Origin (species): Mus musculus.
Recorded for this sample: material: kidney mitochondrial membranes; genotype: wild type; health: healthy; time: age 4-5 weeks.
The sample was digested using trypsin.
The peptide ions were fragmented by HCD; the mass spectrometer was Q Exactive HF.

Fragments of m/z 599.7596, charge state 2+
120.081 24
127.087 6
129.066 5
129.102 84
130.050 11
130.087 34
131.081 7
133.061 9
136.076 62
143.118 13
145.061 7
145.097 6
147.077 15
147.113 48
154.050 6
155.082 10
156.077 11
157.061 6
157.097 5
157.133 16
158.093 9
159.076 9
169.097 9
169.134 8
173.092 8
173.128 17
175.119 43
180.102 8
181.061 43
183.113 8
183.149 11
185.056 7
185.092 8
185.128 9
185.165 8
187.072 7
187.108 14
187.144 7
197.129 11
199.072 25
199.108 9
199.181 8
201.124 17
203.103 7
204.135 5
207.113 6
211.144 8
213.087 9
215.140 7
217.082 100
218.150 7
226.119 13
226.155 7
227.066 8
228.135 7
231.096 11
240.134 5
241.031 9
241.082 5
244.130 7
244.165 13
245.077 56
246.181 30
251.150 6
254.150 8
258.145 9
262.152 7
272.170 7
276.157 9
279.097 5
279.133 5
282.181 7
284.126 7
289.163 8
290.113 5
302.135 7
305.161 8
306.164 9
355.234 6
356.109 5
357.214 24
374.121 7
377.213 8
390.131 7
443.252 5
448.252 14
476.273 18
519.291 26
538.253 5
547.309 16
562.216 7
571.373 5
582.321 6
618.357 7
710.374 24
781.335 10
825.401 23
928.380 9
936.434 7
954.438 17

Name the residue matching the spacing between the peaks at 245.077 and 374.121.
The separation is 129.044, consistent with glutamate (E) at residue mass 129.043.

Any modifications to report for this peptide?
No, there is none to report.

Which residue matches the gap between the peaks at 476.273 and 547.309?
A gap of 71.036 fits alanine (A), residue mass 71.037.

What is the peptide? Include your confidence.
DEEDYATEVK
Confidence in the match: confident, 99%
Other candidates: nothing close

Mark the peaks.
y1-H2O at 129.102; y1-NH3 at 130.087; immonium Y at 136.076; y1 at 147.113; a2 at 217.082; b2-H2O at 227.066; b2 at 245.077; y2 at 246.181; int. ATE-H2O at 284.126; int. ATE at 302.135; b3-H2O at 356.109; y3-H2O at 357.214; b3 at 374.121; y4 at 476.273; y5 at 547.309; y6 at 710.374; y7 at 825.401; y8-H2O at 936.434; y8 at 954.438

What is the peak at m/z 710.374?
m/z 710.374 is identified as y6, representing the last 6 residues (YATEVK), charge 1+.